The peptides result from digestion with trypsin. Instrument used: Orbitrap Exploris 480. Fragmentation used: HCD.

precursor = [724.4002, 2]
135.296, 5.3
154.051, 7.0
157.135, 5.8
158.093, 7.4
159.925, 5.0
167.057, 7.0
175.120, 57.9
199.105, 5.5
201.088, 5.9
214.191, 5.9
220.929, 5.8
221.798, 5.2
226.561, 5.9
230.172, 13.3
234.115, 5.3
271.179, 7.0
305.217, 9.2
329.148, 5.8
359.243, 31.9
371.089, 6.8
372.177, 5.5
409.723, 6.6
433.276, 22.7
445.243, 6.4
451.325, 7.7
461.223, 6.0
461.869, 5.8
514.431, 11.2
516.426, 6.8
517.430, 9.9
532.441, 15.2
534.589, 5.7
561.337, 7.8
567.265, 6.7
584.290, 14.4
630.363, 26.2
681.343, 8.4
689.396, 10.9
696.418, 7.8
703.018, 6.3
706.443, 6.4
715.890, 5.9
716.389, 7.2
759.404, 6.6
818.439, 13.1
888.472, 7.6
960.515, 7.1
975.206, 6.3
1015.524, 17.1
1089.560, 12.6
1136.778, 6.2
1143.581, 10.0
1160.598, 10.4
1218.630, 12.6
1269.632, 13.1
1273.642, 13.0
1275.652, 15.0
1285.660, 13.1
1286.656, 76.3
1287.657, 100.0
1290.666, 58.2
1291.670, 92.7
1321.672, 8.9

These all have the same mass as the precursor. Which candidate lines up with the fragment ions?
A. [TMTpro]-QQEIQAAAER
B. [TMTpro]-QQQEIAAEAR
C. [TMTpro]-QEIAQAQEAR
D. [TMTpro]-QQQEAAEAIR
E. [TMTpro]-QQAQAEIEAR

(D)

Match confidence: 0.99
Ion assignments:
- y1-NH3, 158.093
- y1, 175.120
- y2-NH3, 271.179
- tag ion, 305.217
- int(QEA), 329.148
- y3, 359.243
- b1, 433.276
- b2, 561.337
- y6, 630.363
- b3, 689.396
- precursor-NH3++, 715.890
- precursor-NH3++ 13C, 716.389
- y7, 759.404
- b4, 818.439
- b6, 960.515
- y9, 1015.524
- b7, 1089.560
- b8, 1160.598